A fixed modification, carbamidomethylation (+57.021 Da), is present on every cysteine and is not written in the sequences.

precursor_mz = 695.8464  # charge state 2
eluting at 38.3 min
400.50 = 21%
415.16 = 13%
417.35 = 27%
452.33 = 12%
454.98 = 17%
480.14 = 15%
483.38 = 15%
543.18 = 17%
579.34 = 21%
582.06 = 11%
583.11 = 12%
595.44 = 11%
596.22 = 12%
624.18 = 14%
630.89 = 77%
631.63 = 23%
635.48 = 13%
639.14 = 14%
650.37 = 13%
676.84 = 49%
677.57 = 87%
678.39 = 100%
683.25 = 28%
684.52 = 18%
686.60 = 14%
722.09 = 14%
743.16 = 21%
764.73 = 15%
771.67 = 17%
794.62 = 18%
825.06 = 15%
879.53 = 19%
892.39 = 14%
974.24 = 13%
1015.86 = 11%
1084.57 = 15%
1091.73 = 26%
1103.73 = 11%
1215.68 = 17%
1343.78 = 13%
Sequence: GIELVDSMEELR [0.98]
Modified residues: none | Formula: C58H99N15O22S | Explained intensity: 21% | Backbone bonds with an ion: 6 of 11 | From protein: GTPase HflX (hflX, A0ABY6HE56) | Location: 200-211 | Stretches of unproven order: G1-E3, L4-V5, M8-E9, L11-R12
Ion assignments:
417.35  y3
677.57  y5
764.73  y6
879.53  y7
1091.73  y9
1103.73  b10

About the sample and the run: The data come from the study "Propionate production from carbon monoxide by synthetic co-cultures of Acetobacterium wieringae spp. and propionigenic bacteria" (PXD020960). Organisms in this study: Acetobacterium wieringae and Anaerotignum neopropionicum DSM 3847. Recorded for this sample: strain: Acetobacterium wieringae strain JM + Anaerotignum neopropionicum DSM 3847; material: cell pellet; treatment: carbon monoxide with 20 mM acetate; medium: basal medium with 1 mM formate, 0.1 g/L yeast extract, 20 mM acetate, CO/N2/CO2 (50:30:20) headspace; time: day 4; extract: SDS lysate, in-gel trypsin digest; fraction: gel slice 1. Protein digestion was performed with trypsin. Instrument used: LTQ Orbitrap. Fragmentation used: CID. Fragments were measured at unit resolution, so match them within 0.5 m/z.